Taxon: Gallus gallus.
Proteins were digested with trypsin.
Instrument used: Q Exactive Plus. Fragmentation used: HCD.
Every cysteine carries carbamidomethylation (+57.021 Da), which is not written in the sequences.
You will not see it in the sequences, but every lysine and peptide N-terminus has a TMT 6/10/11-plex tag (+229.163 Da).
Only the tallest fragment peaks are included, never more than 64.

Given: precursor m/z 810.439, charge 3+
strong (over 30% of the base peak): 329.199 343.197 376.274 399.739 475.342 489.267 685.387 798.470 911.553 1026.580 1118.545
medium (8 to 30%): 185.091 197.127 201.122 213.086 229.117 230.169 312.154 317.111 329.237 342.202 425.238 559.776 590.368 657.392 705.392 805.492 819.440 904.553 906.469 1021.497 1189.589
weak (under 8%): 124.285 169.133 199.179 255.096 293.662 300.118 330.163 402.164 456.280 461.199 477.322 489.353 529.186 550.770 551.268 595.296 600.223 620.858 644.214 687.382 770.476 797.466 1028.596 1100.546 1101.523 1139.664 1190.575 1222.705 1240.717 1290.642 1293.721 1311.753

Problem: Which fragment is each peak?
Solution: y_1 at 376.274, y_2 at 475.342, y_3 at 590.368, y_4 at 705.392, y_5 at 819.440, y_6 at 906.469, y_7 at 1021.497, y_8 at 1118.545, y_8++ at 559.776, y_9 at 1189.589, y_9++ at 595.296, y_10 at 1290.642, b_1 at 329.237, b_2 at 489.267, b_4 at 685.387, b_5 at 798.470, b_6 at 911.553, b_7 at 1026.580, b_8 at 1139.664, b_9 at 1240.717, b_10 at 1311.753, y_4-H2O at 687.382, y_8-H2O at 1100.546, y_8-NH3 at 1101.523, y_8-H2O++ at 550.770, y_8-NH3++ at 551.268, b_9-H2O at 1222.705, a_4 at 657.392, a_5 at 770.476, internal PV-CO at 169.133, internal PD-CO at 185.091, internal PV at 197.127, internal ID-CO at 201.122, internal PD at 213.086, internal ID at 229.117, internal PDS at 300.118, internal DLT-H2O at 312.154, internal DLT at 330.163, internal LID at 342.202, internal PDSND at 529.186, internal PDSNDD at 644.214, whole tag at 230.169

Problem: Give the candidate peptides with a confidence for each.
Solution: VCPVLIDLTAPDSNDDVK
Confidence in the match: firm, 99%
Competing matches: n/a